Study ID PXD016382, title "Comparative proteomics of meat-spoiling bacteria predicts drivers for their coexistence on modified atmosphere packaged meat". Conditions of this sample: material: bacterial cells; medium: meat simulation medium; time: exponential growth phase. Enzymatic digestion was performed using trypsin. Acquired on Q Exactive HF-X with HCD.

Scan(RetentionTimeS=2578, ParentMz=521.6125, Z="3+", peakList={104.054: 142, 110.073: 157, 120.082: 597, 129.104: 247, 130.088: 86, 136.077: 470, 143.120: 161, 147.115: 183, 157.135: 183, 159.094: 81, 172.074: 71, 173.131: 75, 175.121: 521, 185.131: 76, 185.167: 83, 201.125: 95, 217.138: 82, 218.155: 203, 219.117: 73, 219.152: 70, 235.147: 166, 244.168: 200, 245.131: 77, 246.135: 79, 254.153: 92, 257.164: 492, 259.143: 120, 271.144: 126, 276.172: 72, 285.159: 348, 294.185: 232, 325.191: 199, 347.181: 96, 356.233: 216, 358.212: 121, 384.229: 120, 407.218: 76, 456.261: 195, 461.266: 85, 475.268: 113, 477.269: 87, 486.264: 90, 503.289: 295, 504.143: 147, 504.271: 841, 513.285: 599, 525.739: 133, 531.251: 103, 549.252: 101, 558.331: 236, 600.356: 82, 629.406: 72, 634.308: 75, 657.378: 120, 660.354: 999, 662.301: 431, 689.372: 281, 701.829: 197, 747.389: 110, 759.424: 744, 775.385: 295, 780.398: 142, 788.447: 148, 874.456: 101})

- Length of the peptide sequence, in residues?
  The peptide has 14 residues.

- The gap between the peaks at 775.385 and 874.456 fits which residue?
  With a residue mass of 99.068, valine (V) matches the gap of 99.071.

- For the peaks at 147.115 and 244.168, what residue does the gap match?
  Gap of 97.053 observed, consistent with residue mass 97.053 for proline (P).

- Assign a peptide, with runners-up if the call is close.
  GRTDTMIVMTVNPK - confident, 99%

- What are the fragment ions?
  {"imm M": 104.054, "y1-H2O": 129.104, "y1-NH3": 130.088, "y1": 147.115, "y2": 244.168, "y3": 358.212, "y5": 558.331, "a6": 634.308, "b6": 662.301, "y6": 689.372, "a7": 747.389, "b7": 775.385, "y7": 788.447, "b8": 874.456}
Probable second peptide in the scan: GGGIVFGPSPR (2+), giving b3 172.074, y1 175.121, b4 285.159, b5 384.229, y4 456.261, y5 513.285, y6 660.354, y7 759.424